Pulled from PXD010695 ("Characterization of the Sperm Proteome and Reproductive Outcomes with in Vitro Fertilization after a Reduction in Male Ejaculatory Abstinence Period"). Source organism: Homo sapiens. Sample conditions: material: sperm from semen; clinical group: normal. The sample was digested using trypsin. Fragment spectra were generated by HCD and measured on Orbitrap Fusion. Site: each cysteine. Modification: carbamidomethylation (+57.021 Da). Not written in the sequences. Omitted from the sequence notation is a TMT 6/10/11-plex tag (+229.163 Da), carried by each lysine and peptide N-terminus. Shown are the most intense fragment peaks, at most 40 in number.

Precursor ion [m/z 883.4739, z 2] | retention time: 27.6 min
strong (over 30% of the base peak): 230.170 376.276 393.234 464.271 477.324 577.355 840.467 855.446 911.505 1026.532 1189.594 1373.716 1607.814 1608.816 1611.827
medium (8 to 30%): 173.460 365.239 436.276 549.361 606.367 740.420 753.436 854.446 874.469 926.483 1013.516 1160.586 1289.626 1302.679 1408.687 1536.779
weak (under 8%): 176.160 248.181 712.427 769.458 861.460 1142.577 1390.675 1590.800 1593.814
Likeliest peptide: YALYDASFETK [high, 99%]
Modified residues: only the fixed ones
Chemical formula: C77[13C]8H126N14[15N]2O24
Error: -0.4 ppm
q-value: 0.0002
Protein match: Destrin (DSTN, P60981)
Position in protein: 82-92
Taxon: Homo sapiens
Annotated peaks: 855.446 (b5) | 230.170 (whole tag) | 911.505 (y6) | 464.271 (b2) | 577.355 (b3) | 393.234 (b1) | 1189.594 (y8) | 477.324 (y2) | 1026.532 (y7) | 376.276 (y1) | 840.467 (y5) | 1373.716 (y10) | 1302.679 (y9) | 740.420 (b4) | 926.483 (b6) | 753.436 (y4) | 1289.626 (b9) | 365.239 (a1) | 874.469 (p-H2O++) | 606.367 (y3) | 1013.516 (b7) | 549.361 (a3) | 436.276 (a2) | 1160.586 (b8) | 1390.675 (b10) | 1142.577 (b8-H2O) | 712.427 (a4)